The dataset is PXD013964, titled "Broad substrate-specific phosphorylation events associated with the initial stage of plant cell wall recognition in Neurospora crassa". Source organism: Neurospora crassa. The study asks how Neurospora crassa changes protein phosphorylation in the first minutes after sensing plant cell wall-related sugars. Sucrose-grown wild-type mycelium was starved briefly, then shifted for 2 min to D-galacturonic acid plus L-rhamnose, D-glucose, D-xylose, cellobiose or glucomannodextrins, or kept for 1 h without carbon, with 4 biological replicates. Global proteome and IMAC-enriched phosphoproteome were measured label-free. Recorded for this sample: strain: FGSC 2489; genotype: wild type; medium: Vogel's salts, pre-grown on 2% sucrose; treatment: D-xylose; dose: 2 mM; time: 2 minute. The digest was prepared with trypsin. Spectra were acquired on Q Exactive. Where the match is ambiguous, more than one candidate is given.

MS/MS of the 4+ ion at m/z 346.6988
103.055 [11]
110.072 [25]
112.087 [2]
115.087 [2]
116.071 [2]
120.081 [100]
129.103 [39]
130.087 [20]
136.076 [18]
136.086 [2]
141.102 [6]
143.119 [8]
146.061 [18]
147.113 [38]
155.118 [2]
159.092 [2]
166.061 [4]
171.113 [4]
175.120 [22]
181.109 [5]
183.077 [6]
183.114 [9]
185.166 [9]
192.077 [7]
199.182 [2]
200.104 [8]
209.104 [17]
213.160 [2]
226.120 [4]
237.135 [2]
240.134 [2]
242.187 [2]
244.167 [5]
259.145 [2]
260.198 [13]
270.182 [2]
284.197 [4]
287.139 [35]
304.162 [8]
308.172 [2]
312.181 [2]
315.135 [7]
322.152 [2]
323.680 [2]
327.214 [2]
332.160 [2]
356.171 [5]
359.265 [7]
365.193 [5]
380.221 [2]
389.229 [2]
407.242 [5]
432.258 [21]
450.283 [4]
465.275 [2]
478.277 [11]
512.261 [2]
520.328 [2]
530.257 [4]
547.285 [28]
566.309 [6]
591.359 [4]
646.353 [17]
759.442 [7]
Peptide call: FAHVGLLVDKER - 0.99
Modifications: none
Molecular formula: C63H102N18O17
Monoisotopic mass: 1382.7670 Da
Precursor mass error: -0.7 ppm
Matched intensity: 56%
Cleavages seen: 10 of 11
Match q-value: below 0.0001
From protein: Glutamate--tRNA ligase, mitochondrial (NCU00466, Q7RXX9)
Taxon: Neurospora crassa
Residues whose order the peaks leave open: F1-A2
Assignments:
103.055 [11] <?>
110.072 [25] <imm(H)>
112.087 [2] <imm(R-17)>
115.087 [2] <?>
116.071 [2] <?>
120.081 [100] <imm(F)>
129.103 [39] <?>
130.087 [20] <?>
136.076 [18] <?>
136.086 [2] <?>
141.102 [6] <?>
143.119 [8] <int GL-28>
146.061 [18] <?>
147.113 [38] <?>
155.118 [2] <?>
159.092 [2] <?>
166.061 [4] <?>
171.113 [4] <int GL>
175.120 [22] <y1>
181.109 [5] <int AH-28>
183.077 [6] <?>
183.114 [9] <?>
185.166 [9] <int LV-28>
192.077 [7] <?>
199.182 [2] <?>
200.104 [8] <?>
209.104 [17] <int AH>
213.160 [2] <int LV>
226.120 [4] <?>
237.135 [2] <int HV>
240.134 [2] <?>
242.187 [2] <?>
244.167 [5] <?>
259.145 [2] <?>
260.198 [13] <?>
270.182 [2] <int VGL>
284.197 [4] <int GLL>
287.139 [35] <y2-17>
304.162 [8] <y2>
308.172 [2] <int AHV>
312.181 [2] <?>
315.135 [7] <?>
322.152 [2] <?>
323.680 [2] <y5^2>
327.214 [2] <?>
332.160 [2] <?>
356.171 [5] <b3>
359.265 [7] <?>
365.193 [5] <int AHVG>
380.221 [2] <y6^2>
389.229 [2] <y10^3>
407.242 [5] <int HVGL>
432.258 [21] <y3>
450.283 [4] <?>
465.275 [2] <y8^2>
478.277 [11] <?>
512.261 [2] <b5>
520.328 [2] <?>
530.257 [4] <y4-17>
547.285 [28] <y4>
566.309 [6] <?>
591.359 [4] <?>
646.353 [17] <y5>
759.442 [7] <y6>